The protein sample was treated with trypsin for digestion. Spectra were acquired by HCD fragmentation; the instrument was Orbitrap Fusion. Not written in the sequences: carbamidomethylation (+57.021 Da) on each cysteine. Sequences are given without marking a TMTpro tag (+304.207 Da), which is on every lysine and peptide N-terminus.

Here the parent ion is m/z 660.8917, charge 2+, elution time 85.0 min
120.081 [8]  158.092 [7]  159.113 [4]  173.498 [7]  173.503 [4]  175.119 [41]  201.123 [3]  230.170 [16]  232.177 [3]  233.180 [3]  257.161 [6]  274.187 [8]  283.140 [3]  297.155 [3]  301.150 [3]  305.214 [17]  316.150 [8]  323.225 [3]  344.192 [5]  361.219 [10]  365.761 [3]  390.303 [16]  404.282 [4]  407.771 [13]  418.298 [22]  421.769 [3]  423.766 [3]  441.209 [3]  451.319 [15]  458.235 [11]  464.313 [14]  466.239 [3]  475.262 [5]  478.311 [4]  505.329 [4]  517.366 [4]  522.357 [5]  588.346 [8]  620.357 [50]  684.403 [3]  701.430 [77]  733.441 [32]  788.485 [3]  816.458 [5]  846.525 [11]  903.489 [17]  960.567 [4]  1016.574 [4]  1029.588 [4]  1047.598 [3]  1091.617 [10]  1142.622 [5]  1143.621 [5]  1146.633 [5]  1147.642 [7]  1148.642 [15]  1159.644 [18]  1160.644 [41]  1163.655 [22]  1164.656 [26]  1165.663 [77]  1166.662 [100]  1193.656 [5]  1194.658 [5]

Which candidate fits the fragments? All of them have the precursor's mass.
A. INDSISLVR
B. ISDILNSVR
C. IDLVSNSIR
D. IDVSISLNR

Best fit: B
How many b and y ions does each candidate match? 5 for A, 15 for B, 3 for C and 3 for D.

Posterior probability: 99%
Peak labels:
158.092 → y1-17
175.119 → y1
257.161 → y2-17
274.187 → y2
283.140 → int. NSV-18
301.150 → int. NSV
305.214 → whole tag
316.150 → int. SDI
344.192 → y3-17
361.219 → y3
390.303 → a1
418.298 → b1
458.235 → y4-17
475.262 → y4
505.329 → b2
588.346 → y5
620.357 → b3
684.403 → y6-17
701.430 → y6
733.441 → b4
816.458 → y7
846.525 → b5
903.489 → y8
960.567 → b6
1029.588 → b7-18
1047.598 → b7